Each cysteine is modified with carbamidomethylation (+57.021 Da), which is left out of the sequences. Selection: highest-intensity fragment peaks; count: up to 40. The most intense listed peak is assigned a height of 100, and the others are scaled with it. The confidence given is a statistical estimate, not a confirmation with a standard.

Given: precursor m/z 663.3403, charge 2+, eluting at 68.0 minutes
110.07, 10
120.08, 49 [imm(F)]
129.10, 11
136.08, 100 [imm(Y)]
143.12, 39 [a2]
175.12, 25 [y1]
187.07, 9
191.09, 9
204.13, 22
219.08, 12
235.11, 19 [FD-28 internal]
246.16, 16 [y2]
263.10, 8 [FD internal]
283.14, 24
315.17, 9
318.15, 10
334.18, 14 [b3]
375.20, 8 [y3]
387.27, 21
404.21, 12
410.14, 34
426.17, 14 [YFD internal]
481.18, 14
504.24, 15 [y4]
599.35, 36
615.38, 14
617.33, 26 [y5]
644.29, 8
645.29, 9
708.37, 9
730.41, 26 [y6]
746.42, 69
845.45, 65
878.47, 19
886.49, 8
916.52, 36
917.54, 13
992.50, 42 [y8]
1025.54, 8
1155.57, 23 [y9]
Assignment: GIYFDILEEAR
Estimated confidence: very high, 99%
Other contenders: nothing close
Monoisotopic mass: 1324.6663 Da; Precursor mass error: -0.2 ppm; Intensity explained: 46%

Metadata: Derived from Drosophila melanogaster. Sample details: material: flight muscle. Proteolysis: trypsin. Acquired on Q Exactive HF with HCD.